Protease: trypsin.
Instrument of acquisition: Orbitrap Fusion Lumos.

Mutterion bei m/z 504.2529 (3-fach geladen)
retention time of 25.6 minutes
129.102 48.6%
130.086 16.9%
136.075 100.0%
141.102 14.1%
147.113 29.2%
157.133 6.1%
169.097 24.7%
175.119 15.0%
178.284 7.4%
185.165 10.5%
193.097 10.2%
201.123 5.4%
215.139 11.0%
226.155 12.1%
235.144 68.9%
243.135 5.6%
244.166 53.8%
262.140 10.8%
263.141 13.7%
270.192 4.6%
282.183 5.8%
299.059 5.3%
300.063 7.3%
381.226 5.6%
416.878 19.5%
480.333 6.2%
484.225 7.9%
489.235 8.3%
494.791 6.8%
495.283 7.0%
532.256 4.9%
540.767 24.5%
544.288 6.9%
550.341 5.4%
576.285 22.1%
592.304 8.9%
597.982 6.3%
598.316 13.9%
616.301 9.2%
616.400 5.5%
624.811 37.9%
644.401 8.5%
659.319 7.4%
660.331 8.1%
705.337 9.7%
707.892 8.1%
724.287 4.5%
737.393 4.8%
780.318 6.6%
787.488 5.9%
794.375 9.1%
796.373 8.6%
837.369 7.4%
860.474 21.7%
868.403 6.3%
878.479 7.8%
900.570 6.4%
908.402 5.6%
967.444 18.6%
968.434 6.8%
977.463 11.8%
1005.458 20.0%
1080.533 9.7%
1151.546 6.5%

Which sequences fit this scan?
#1 VYPALGNHDYHPK (confidence 0.99)

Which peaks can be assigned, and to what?
147.113	y1
244.166	y2
381.226	y3
544.288	y4
659.319	y5
796.373	y6
484.225	y8^2
1080.533	y9
540.767	y9^2
1151.546	y10
576.285	y10^2
624.811	y11^2
416.878	y11^3
263.141	b2
129.102	y1-H2O
130.086	y1-NH3
226.155	y2-H2O
532.256	y9-NH3^2
616.301	y11-NH3^2
235.144	a2
141.102	int PA-CO
169.097	int PA
282.183	int PAL
136.075	Y immonium